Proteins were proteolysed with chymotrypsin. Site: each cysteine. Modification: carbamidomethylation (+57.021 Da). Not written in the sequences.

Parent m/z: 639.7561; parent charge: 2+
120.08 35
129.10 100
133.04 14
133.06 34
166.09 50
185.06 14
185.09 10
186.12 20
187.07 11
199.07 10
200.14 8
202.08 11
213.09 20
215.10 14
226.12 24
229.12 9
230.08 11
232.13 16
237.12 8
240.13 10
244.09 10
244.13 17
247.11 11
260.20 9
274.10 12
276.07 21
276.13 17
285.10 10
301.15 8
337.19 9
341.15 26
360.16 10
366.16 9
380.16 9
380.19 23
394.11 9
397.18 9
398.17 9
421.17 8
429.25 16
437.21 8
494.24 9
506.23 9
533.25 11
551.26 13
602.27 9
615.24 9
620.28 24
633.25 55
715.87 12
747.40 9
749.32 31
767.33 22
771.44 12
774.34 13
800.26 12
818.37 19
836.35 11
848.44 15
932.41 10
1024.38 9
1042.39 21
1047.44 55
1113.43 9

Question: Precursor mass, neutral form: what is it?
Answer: It comes to 1277.498 Da, via (m/z − 1.00728) × 2.

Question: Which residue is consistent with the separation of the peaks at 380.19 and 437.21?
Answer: Difference 57.02, in line with glycine (G) (residue mass 57.02).

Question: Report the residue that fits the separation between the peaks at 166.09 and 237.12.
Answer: The peaks are 71.03 apart, matching alanine (A) with residue mass 71.04.

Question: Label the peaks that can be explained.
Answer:
m/z 166.09: y1
m/z 237.12: y2
m/z 380.19: b3
m/z 437.21: b4
m/z 494.24: b5
m/z 551.26: b6
m/z 276.13: b6 2+
m/z 767.33: b8
m/z 1042.39: b10
m/z 1113.43: b11
m/z 533.25: b6-H2O
m/z 620.28: b7-H2O
m/z 749.32: b8-H2O
m/z 1024.38: b10-H2O
m/z 202.08: int. GGS
m/z 274.10: int. GSE
m/z 120.08: Imm-F
m/z 133.04: Imm-C(cam)

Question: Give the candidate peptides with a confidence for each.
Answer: ELHGGGSECDAF
Est. probability: 99%

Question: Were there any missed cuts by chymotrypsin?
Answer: The count is 1, after L2.

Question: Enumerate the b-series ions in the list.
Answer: b3, b4, b5, b6, b8, b10 and b11.